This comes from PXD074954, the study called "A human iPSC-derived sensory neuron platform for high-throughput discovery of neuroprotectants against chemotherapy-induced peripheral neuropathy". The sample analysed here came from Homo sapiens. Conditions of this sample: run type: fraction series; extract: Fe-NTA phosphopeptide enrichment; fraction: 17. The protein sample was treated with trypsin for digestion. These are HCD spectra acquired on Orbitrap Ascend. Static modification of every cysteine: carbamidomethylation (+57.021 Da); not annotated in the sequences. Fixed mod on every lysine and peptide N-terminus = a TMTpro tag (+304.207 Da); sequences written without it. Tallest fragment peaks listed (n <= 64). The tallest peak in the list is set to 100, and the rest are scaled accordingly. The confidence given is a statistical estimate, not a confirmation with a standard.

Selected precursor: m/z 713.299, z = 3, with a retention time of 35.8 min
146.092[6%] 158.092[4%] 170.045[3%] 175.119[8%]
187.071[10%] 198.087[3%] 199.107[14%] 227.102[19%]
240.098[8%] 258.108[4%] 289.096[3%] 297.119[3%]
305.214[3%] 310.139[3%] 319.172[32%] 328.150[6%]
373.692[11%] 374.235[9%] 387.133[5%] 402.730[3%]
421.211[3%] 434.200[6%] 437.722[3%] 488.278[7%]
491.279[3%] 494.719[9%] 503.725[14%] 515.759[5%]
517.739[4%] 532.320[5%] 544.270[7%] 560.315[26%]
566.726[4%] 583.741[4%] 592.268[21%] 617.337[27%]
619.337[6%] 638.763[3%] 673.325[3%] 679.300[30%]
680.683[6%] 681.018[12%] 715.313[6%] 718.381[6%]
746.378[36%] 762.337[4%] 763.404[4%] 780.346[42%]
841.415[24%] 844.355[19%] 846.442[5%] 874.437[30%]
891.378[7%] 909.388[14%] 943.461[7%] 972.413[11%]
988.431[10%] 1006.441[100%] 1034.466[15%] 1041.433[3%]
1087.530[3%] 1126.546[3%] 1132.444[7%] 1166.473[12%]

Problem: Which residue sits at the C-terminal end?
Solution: R = arginine.

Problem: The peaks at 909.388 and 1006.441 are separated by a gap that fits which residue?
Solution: The interval measures 97.053 and matches proline (P), residue mass 97.053.

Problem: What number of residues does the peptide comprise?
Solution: Peptide length = 16 residues.

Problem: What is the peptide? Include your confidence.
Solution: S(+79.97)WGEQCPETSGTDSGR (prob. 99%)

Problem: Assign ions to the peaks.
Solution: 1006.44 y10; 780.35 y8; 746.38 b4-H3PO4; 319.17 y3; 679.30 y7; 874.44 b5-H3PO4; 617.34 b3-H3PO4; 560.32 b2-H3PO4; 592.27 y6; 227.10 int. PE; 844.36 b4; 1034.47 b6-H3PO4; 909.39 y9; 503.73 y10²⁺; 199.11 int. PE-CO; 1166.47 y11; 972.41 b5; 988.43 y10-H2O; 187.07 int. GE; 494.72 y10-H2O²⁺; 175.12 y1; 240.10 int. EQ-H2O; 1132.44 b6; 891.38 y9-H2O; 328.15 int. PET; 715.31 b3; 434.20 y4; 387.13 int. CPE; 583.74 y11²⁺; 258.11 int. EQ; 762.34 y8-H2O; 158.09 y1-NH3; 289.10 int. QC; 310.14 int. PET-H2O; 305.21 whole tag; 638.76 y12-H2O²⁺

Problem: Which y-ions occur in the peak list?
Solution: y1, y3, y4, y6, y7, y8, y9, y10 and y11.

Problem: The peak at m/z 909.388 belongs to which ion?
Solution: At m/z 909.388 the ion is y9, which denotes the last 9 residues (ETSGTDSGR), charge 1+.

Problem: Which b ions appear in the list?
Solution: b3, b4, b5 and b6.